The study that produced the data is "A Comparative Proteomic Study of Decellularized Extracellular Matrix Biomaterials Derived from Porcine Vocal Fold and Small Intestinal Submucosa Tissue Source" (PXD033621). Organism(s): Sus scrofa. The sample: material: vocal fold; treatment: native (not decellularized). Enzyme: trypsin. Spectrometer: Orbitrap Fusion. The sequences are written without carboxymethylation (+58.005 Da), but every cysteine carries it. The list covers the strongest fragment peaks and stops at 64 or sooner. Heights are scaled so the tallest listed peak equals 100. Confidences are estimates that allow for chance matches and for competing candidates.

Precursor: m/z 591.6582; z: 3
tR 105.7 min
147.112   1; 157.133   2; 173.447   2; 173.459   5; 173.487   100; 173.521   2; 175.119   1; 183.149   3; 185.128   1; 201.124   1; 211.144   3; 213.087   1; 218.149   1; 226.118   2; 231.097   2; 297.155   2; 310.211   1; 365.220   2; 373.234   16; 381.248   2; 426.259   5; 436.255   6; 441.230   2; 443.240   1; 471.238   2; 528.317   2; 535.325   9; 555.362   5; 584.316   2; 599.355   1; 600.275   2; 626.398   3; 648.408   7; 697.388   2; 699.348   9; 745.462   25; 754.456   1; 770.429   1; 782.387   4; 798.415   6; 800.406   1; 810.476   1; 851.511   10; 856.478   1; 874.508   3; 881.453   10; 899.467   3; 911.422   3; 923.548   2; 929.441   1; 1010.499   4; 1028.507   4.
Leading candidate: VSFHLDVTEPLVAFAK, 0.99
Modifications: none
Elemental formula: C84H129N19O23
Calculated mass: 1771.9509 Da
Intensity explained: 45%
Backbone bonds with an ion: 12 of 15
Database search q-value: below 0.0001
Precursor neutral mass: 1771.953 Da
Residues whose order the peaks leave open: V1-H4
Peak annotations: 147.112 y1, 183.149 internal PL-CO, 201.124 y2-NH3, 211.144 internal PL, 213.087 internal TE-H2O, 218.149 y2, 231.097 internal TE, 310.211 internal PLV, 365.220 y3, 373.234 y7^2, 381.248 internal PLVA, 436.255 y4, 441.230 b8-H2O^2, 443.240 a4, 471.238 b4, 528.317 internal PLVAF, 535.325 y5, 584.316 b5, 599.355 internal PLVAFA, 648.408 y6, 699.348 b6, 745.462 y7, 798.415 b7, 874.508 y8, 881.453 b8-H2O, 899.467 b8, 1010.499 b9-H2O, 1028.507 b9